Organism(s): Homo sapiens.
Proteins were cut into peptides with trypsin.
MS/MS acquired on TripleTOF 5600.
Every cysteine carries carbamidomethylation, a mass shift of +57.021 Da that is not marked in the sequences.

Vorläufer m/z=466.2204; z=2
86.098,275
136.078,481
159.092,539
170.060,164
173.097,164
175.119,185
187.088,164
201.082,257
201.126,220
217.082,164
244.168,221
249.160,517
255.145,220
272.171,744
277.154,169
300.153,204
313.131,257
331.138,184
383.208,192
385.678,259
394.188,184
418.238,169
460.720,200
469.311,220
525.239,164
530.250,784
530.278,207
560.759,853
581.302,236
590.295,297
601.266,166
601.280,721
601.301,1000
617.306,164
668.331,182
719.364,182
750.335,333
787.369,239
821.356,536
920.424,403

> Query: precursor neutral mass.
930.426 Da, which is the difference m/z − 1.00728 multiplied by 2.

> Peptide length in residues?
Residue count: 8.

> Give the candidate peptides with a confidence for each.
  GSWAEEPR (0.90)

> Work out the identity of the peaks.
530.250: y4 | 272.171: y2 | 159.092: immonium W | 385.678: y6-NH3^2+ | 313.131: b3-H2O | 787.369: y6 | 255.145: y2-NH3 | 175.119: y1 | 331.138: b3 | 394.188: y6^2+